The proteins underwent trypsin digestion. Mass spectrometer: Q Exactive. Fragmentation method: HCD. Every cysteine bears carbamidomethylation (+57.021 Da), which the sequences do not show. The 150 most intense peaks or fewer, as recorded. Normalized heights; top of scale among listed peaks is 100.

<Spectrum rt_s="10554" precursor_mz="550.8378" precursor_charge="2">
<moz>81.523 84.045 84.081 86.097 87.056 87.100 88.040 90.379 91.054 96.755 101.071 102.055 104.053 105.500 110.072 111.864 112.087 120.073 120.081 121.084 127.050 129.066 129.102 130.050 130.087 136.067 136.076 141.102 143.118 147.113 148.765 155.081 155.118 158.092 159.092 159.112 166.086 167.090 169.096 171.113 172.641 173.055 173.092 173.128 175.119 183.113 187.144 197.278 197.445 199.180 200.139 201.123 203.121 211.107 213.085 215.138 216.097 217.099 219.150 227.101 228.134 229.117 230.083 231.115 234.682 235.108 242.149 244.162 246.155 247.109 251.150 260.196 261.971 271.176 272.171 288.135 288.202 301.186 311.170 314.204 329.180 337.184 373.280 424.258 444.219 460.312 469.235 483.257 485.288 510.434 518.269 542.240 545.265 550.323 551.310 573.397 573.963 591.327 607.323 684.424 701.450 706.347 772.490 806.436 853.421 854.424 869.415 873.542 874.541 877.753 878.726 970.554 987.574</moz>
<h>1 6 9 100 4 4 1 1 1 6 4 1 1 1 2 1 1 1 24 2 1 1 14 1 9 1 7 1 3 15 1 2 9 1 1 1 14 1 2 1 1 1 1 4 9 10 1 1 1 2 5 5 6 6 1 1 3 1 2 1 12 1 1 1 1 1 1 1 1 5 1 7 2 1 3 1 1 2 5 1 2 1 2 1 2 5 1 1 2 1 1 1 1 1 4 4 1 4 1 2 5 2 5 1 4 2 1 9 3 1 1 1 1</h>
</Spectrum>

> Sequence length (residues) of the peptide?
Length: 10 residues.

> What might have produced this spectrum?
INTAQLSLLK
Conf.: 0.99

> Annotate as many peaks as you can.
Imm-Q-NH3 84.045
Imm-K-NH3 84.081
Imm-L/I 86.097
Imm-N 87.056
Imm-L/I iso1 87.100
Imm-Q 101.071
y1-H2O 129.102
y1-NH3 130.087
y1 147.113
internal-TA-H2O 155.081
internal-TA 173.092
internal-LS-CO 173.128
internal-LS-H2O 183.113
a2 200.139
internal-LS 201.123
b2-NH3 211.107
internal-NT 216.097
internal-NT iso1 217.099
b2 228.134
internal-QL 242.149
y2 260.196
a3 301.186
b3-H2O 311.170
internal-LSL 314.204
b3 329.180
y3 373.280
y4 460.312
y9-H2O^2+ 485.288
y5 573.397
y6-NH3 684.424
y6 701.450
y7 772.490
y8 873.542
y8 iso1 874.541
y9-NH3 970.554
y9 987.574

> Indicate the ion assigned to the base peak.
That's Imm-L/I at m/z 86.097, in other words the immonium ion of leucine or isoleucine.

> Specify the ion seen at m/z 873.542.
m/z 873.542 is identified as y8, representing the last 8 residues (TAQLSLLK), charge 1+.